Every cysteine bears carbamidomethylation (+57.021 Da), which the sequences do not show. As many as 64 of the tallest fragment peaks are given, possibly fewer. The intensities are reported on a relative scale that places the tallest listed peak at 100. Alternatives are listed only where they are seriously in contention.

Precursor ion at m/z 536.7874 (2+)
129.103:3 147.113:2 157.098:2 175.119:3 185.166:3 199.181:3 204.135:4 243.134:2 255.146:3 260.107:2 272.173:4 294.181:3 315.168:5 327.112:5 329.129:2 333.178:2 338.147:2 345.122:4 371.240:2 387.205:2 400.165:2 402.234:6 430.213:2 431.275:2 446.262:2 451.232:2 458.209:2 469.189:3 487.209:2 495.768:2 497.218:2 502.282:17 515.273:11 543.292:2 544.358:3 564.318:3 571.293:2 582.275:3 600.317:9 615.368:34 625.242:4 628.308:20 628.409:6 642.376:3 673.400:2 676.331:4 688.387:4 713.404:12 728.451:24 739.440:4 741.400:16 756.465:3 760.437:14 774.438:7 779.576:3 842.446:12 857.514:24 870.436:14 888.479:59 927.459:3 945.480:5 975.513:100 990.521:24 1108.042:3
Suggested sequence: PSCLIMVPR - very high, 99%
Modifications: only the fixed ones; Calculated mass: 1071.5569 Da; Share of listed intensity explained: 50%; Bond coverage: 8 of 8; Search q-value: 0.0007
Identified fragments:
ion	m/z
y1	175.119
y2	272.173
y3	371.240
y4	502.282
y5	615.368
y6	728.451
y7	888.479
y8	975.513
b3	345.122
b4	458.209
b5	571.293
y2-17	255.146
y4-17(2+)	243.134
b3-18	327.112
a2	157.098
a4	430.213
internal CLI	387.205

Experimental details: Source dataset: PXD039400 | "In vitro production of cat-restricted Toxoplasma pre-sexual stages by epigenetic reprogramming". Organisms in this study: Homo sapiens and Toxoplasma gondii RH. Protease used: trypsin. Instrument used: Q Exactive HF.